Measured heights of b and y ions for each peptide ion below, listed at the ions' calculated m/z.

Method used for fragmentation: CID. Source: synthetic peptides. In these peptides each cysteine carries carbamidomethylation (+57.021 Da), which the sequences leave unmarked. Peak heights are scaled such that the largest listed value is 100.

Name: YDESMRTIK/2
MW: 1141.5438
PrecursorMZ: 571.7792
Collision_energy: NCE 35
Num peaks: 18
260.197 3 y2
279.098 20 b2
361.245 5 y3
368.213 5 y6++
408.140 7 b3
432.734 100 y7++
442.184 4 b7++
490.247 24 y8++
495.172 4 b4
498.726 1 b8++
517.346 10 y4
648.386 13 y5
735.418 31 y6
782.314 9 b6
864.461 26 y7
883.361 13 b7
979.488 11 y8
996.445 48 b8

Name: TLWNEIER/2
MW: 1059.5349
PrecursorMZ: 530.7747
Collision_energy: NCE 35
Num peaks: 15
175.119 3 y1
215.139 22 b2
304.162 6 y2
330.669 1 y5++
401.218 8 b3
417.246 10 y3
423.709 42 y6++
480.251 2 y7++
515.261 4 b4
546.288 6 y4
644.304 3 b5
660.331 21 y5
757.388 1 b6
846.410 100 y6
886.430 2 b7

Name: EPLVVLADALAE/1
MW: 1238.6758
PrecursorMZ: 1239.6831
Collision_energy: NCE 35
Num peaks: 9
538.324 1 b5
651.408 4 b6
702.367 2 y7
722.445 11 b7
801.435 2 y8
837.472 10 b8
908.509 49 b9
1021.593 100 b10
1092.630 99 b11

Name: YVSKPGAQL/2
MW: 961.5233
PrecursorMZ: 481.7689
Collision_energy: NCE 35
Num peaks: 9
263.139 36 b2
350.171 3 b3
416.222 11 b8++
485.272 1 y5
613.367 3 y6
700.399 100 y7
703.377 3 b7
799.467 2 y8
831.436 2 b8